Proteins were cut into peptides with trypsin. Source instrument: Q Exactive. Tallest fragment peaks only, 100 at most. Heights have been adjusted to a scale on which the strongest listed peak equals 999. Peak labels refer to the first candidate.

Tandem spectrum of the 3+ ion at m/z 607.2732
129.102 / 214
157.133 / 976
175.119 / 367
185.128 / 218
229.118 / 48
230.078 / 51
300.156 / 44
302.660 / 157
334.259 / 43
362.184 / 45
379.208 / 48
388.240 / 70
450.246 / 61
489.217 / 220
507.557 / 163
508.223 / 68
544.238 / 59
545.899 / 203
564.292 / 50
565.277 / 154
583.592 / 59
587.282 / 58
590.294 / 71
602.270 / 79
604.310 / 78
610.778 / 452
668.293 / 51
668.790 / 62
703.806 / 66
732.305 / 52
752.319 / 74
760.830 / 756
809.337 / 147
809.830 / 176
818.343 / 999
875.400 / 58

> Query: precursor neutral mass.
The m/z less the proton mass (1.00728), all multiplied by 3, is 1818.798 Da.

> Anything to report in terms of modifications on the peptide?
No, nothing to report.

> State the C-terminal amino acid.
Arginine, i.e. R.

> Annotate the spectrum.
{"y1+ +R": 175.12, "y3+ +GR": 388.24, "y5+ +SE": 604.31, "y5++": 302.66, "y8++ +EED": 489.22, "y10++ +KD": 610.78, "y11++ +D": 668.29, "y12++ +A": 703.81, "y14++ +GG": 760.83, "y14+++": 507.56, "y15++ +D": 818.34, "y15+++": 545.90, "y16+++ +L": 583.59, "b2+ +AL": 185.13, "b3+ +D": 300.16, "y5-NH3+": 587.28, "y10-NH3++": 602.27, "y14-NH3++": 752.32, "y15-H2O++": 809.34, "y15-NH3++": 809.83, "a2+": 157.13, "int(LD)": 229.12, "int(DGG)": 230.08, "y11++ iso1": 668.79}

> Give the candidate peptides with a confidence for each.
1. ALDGGADKDEEDSEGRR | confident